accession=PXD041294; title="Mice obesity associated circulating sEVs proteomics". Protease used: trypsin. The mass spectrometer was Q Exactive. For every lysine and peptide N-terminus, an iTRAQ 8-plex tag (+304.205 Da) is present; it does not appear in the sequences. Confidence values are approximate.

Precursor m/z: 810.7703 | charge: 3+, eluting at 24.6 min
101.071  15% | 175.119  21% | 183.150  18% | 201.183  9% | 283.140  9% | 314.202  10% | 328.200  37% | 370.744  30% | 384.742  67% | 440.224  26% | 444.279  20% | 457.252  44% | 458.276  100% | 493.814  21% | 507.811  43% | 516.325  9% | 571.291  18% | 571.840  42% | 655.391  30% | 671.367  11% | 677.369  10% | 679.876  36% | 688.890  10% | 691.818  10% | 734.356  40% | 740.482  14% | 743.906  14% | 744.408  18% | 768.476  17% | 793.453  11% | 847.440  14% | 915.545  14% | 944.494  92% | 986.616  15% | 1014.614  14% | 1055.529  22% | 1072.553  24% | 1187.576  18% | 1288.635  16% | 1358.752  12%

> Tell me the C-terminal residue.
Arginine, written R.

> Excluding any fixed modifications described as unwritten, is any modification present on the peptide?
Negative.

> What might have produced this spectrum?
RGHIFVQTDQPIYNPGQR
Certainty: 99%

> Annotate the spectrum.
175.119 -> y1 | 457.252 -> y4 | 571.291 -> y5 | 734.356 -> y6 | 847.440 -> y7 | 944.494 -> y8 | 1072.553 -> y9 | 1187.576 -> y10 | 1288.635 -> y11 | 655.391 -> b3 | 328.200 -> b3^2+ | 768.476 -> b4 | 384.742 -> b4^2+ | 915.545 -> b5 | 458.276 -> b5^2+ | 1014.614 -> b6 | 507.811 -> b6^2+ | 571.840 -> b7^2+ | 1358.752 -> b9 | 679.876 -> b9^2+ | 743.906 -> b10^2+ | 440.224 -> y4-NH3 | 1055.529 -> y9-NH3 | 671.367 -> b9-NH3^2+ | 740.482 -> a4 | 986.616 -> a6 | 283.140 -> internal PGQ | 101.071 -> Imm-Q | 744.408 -> b10^2+ 13C

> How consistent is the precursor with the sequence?
Calculation gives m/z 810.7696, hence an error of +0.8 ppm.

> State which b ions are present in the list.
b3, b4, b5, b6, b7, b9 and b10.